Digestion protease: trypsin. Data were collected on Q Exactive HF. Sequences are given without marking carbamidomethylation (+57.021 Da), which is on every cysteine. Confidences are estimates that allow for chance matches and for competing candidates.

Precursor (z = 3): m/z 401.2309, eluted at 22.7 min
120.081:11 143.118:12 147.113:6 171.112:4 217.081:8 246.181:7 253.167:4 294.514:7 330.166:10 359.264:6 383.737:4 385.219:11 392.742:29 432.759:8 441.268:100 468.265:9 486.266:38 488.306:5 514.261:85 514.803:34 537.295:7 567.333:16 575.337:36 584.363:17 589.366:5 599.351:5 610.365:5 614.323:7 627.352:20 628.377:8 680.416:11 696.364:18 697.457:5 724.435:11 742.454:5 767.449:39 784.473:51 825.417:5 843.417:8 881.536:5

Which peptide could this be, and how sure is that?
IRDELSELVK, 0.99

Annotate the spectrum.
- y1, 147.113
- y2, 246.181
- y3, 359.264
- y4, 488.306
- y5, 575.337
- b3, 385.219
- b4, 514.261
- b7, 843.417
- b2-NH3, 253.167
- b6-H2O, 696.364
- a4, 486.266
- internal ELS, 330.166

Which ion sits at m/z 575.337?
The ion observed at m/z 575.337 is y5. It represents the last 5 residues (SELVK), charge 1+.